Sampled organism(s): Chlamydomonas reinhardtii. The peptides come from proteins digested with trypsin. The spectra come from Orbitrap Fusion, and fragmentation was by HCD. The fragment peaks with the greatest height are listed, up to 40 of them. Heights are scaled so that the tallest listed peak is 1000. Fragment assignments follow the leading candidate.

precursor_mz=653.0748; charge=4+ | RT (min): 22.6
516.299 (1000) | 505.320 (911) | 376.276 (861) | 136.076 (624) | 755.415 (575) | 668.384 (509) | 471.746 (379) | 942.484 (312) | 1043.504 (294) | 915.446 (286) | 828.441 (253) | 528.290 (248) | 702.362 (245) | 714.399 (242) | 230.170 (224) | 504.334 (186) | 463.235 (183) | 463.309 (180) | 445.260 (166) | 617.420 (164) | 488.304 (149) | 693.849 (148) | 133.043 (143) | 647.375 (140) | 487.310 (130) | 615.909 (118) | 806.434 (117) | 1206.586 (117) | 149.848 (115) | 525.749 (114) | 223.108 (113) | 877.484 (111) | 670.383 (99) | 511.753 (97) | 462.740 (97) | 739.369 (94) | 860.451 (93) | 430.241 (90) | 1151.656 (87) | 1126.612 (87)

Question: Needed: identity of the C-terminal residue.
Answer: Lysine (K)

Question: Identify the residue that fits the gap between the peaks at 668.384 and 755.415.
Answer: Here the gap is 87.031, a match for serine (S) with its residue mass of 87.032.

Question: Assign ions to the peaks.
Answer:
* 376.28 = y1
* 505.32 = y2
* 668.38 = y3
* 755.42 = y4
* 915.45 = y5
* 1043.50 = y7
* 445.26 = b3
* 516.30 = b4
* 714.40 = b6
* 828.44 = b7
* 942.48 = b8
* 1126.61 = b10
* 487.31 = y2-H2O
* 488.30 = a4
* 133.04 = imm C(cam)
* 136.08 = imm Y
* 230.17 = whole tag

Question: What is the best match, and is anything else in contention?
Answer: {"(tmt)-GASAPTNNLANYYGAC(cam)SYEK(tmt)": "firm"}

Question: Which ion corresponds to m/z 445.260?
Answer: mz=445.260; ion=b3; description=the first 3 residues (GAS), charge 1+